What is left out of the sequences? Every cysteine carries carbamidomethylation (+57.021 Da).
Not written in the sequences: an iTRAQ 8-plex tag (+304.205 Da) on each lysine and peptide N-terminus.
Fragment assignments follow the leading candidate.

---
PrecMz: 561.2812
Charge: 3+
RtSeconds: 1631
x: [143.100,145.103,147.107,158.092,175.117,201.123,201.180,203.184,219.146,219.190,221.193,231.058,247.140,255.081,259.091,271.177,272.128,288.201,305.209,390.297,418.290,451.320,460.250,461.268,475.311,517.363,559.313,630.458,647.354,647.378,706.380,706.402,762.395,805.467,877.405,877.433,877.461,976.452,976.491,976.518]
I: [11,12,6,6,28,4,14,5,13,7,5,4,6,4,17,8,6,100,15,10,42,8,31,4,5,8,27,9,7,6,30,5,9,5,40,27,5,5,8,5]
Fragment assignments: y_1-NH3+ at 158.092, y_1+ at 175.117, VF-CO internal at 219.146, DD internal at 231.058, VF internal at 247.140, y_2-NH3+ at 271.177, y_2+ at 288.201, cleaved tag at 305.209, a_1+ at 390.297, b_1+ at 418.290, y_4+ at 460.250, b_2+ at 475.311, y_5+ at 559.313, b_4+ at 647.378, y_6+ at 706.380, b_5+ at 762.395, y_7+ at 805.467, b_6+ at 877.433, b_7+ at 976.491
Sequences that fit: {"IGGDDDVFVGDIR": "secure"}
Modifications: only the fixed ones
Calculated mass: 1680.8626 Da
Precursor error: -24.2 ppm
Bonds covered: 10 of 12
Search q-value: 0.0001
From protein: NAD(P)-binding domain-containing protein (Ahy_B02g060727, A0A445AJ72)
Location: 48-60
Observed mass: 1680.822 Da
Order taken from the database: G3-D4, G10-D11

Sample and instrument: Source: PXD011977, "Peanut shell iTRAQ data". The sample is from Arachis hypogaea. Sample details: run type: fraction series; material: shell; extract: high-pH reversed-phase peptide fraction; itraq channels: mixed treatment conditions. The peptides result from digestion with trypsin. The instrument was TripleTOF 5600.